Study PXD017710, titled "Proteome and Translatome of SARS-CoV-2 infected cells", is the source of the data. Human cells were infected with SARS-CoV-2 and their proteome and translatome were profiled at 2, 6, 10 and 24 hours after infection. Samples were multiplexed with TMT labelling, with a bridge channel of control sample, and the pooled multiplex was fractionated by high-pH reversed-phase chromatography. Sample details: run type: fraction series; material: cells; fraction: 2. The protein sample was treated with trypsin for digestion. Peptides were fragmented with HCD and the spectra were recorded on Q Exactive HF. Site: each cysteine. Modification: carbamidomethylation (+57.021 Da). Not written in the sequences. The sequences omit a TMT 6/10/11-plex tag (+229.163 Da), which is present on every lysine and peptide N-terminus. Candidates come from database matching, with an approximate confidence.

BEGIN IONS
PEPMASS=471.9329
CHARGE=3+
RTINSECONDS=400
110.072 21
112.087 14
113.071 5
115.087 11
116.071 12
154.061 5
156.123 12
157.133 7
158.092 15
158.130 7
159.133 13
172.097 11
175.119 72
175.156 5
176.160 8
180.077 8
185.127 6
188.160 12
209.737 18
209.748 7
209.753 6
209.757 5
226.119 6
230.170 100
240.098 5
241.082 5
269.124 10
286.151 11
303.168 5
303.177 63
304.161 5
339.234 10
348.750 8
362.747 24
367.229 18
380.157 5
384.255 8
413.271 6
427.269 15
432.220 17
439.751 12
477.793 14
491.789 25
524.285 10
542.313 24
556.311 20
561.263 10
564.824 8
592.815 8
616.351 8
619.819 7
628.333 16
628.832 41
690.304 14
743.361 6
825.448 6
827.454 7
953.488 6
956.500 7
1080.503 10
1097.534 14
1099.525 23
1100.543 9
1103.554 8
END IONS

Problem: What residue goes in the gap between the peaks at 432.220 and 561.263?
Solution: The observed gap, 129.043, agrees with the residue mass of glutamate (E), 129.043.

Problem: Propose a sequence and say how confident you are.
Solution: {"HKEEEQR": 0.99}

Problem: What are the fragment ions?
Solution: 110.072 [imm H], 112.087 [imm R-NH3], 158.092 [y_1-NH3], 175.119 [y_1], 230.170 [cleaved tag], 286.151 [y_2-NH3], 303.177 [y_2], 339.234 [a_1], 362.747 [b_2++], 367.229 [b_1], 427.269 [b_3++], 432.220 [y_3], 491.789 [b_4++], 524.285 [y_6++], 556.311 [b_5++], 561.263 [y_4], 616.351 [int KEE], 690.304 [y_5]

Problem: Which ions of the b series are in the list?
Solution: b1, b2, b3, b4 and b5.

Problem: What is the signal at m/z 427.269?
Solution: m/z 427.269 is b_3++: the first 3 residues (HKE), charge 2+.

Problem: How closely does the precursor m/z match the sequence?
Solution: Compared with the calculated m/z (471.9332), the error amounts to -0.6 ppm.

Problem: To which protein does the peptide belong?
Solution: Optic atrophy 3 protein (OPA3, Q9H6K4), residues 110 to 116.